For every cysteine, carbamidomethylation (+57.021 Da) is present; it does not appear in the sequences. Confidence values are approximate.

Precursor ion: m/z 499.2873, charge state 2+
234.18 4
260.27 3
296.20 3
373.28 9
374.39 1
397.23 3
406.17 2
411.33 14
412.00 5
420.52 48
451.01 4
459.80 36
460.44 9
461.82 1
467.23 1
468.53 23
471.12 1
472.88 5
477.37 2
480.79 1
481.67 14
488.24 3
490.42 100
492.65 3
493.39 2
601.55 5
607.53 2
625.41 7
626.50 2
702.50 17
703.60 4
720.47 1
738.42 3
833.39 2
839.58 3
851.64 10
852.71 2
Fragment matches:
260.27 → y2
373.28 → y3
488.24 → y4
601.55 → y5
702.50 → y6
839.58 → y7
420.52 → y7++
296.20 → b3
397.23 → b4
625.41 → b6
738.42 → b7
851.64 → b8
411.33 → y7-H2O++
720.47 → b7-H2O
490.42 → precursor-H2O++
374.39 → y3 M+1
626.50 → b6 M+1
703.60 → y6 M+1
852.71 → b8 M+1
ID: GTHTLDLIK [very high]
Precursor mass error: -0.3 ppm
Share of listed intensity explained: 67%
Backbone bonds with an ion: 7 of 8
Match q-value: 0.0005
Stretches of unproven order: G1-T2

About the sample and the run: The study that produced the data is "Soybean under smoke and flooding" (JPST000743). The sample: organism: Glycine max. The protease used was trypsin. Instrument of acquisition: LTQ Orbitrap. Fragments were measured at unit resolution, so match them within 0.5 m/z.